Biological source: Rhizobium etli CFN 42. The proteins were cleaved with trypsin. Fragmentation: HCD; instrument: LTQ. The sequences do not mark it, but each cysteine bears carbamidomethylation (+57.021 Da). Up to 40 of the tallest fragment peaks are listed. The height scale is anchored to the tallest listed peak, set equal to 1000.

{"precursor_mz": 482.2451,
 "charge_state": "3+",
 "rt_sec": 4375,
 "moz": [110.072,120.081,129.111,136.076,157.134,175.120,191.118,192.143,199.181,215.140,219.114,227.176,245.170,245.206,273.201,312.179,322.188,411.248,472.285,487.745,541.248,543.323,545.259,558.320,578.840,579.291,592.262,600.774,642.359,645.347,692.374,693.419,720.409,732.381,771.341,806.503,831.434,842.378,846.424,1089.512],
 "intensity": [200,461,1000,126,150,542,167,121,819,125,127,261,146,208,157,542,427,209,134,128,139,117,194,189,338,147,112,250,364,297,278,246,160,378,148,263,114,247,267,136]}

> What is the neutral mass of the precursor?
It comes to 1443.713 Da, via (m/z − 1.00728) × 3.

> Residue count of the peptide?
Length: 13 residues.

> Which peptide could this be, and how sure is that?
LLEN(deam)GANSSFVHR
Confidence: almost certain

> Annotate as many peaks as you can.
y1 +R at 175.120, y2 +H at 312.179, y3 +V at 411.248, y4 +F at 558.320, y5 +S at 645.347, y6 +S at 732.381, y7 +N at 846.424, y9++ +GA at 487.745, y10 +N(deam) at 1089.512, y10++ at 545.259, b2 +LL at 227.176, y11-H2O++ at 600.774, a2 at 199.181, Imm-H at 110.072, Imm-F at 120.081

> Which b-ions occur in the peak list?
b2.

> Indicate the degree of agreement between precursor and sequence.
The theoretical m/z is 482.2442, which gives an error of +2.0 ppm.